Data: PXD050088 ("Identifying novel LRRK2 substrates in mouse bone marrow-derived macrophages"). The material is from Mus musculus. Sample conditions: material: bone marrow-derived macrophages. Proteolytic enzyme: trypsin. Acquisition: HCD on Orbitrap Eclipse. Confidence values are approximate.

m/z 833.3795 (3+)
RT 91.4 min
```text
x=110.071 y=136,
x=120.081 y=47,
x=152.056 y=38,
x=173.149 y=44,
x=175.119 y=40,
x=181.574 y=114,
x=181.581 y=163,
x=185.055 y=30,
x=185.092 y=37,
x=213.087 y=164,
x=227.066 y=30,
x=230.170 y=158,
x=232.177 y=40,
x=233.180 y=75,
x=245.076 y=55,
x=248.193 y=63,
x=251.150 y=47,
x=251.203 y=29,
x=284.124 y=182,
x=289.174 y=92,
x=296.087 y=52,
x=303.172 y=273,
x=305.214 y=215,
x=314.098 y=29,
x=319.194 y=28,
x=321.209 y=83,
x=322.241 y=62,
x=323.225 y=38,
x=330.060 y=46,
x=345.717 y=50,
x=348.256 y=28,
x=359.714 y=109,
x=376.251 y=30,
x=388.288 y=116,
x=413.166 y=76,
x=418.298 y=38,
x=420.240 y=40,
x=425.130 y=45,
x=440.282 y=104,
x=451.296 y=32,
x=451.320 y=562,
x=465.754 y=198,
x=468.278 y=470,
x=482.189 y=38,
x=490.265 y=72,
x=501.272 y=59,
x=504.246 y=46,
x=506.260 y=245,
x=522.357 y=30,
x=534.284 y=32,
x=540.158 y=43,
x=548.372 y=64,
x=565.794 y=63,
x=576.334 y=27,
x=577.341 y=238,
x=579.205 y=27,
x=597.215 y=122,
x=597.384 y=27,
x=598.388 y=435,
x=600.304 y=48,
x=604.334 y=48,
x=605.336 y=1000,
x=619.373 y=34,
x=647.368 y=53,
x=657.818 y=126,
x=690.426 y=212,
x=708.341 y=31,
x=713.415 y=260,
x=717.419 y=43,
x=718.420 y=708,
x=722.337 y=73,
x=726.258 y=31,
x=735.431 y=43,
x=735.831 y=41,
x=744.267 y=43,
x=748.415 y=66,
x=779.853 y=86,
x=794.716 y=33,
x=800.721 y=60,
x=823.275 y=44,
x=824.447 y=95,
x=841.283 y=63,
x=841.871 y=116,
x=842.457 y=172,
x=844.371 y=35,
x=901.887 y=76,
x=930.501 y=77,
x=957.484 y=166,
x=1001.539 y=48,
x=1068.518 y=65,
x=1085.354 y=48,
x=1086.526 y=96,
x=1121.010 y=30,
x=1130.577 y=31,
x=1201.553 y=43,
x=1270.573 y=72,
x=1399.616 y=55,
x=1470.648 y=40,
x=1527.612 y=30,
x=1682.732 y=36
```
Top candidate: (+304.21)-YHLPDAES(+79.97)DEDEDFK(+304.21)
Reliability: firm
Chemical formula: C94[13C]14H159N20[15N]4O41P | Monoisotopic mass: 2497.1183 Da | Error: -0.7 ppm | Matched intensity: 71% | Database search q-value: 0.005 | Organism: Mus musculus | Termini: one end was not made by the enzyme
Ions assigned:
  451.320 y1
  598.388 y2
  713.415 y3
  842.457 y4
  957.484 y5
  1086.526 y6
  1201.553 y7
  468.278 b1
  605.336 b2
  303.172 b2^2
  718.420 b3
  359.714 b3^2
  930.501 b5
  465.754 b5^2
  1001.539 b6
  501.272 b6^2
  1130.577 b7
  565.794 b7^2
  824.447 y4-18
  1068.518 y6-18
  1270.573 y8-98
  1399.616 y9-98
  1470.648 y10-98
  735.831 y10-98^2
  1682.732 y12-98
  841.871 y12-98^2
  600.304 b8-98^2
  657.818 b9-98^2
  722.337 b10-98^2
  779.853 b11-98^2
  844.371 b12-98^2
  901.887 b13-98^2
  440.282 a1
  577.341 a2
  690.426 a3
  800.721 precursor-98^3
  185.092 internal-PD-28
  213.087 internal-PD
  227.066 internal-DE-18
  245.076 internal-DE
  251.150 internal-HL
  284.124 internal-PDA
  413.166 internal-PDAE
  110.071 H immonium
  120.081 F immonium
  305.214 whole tag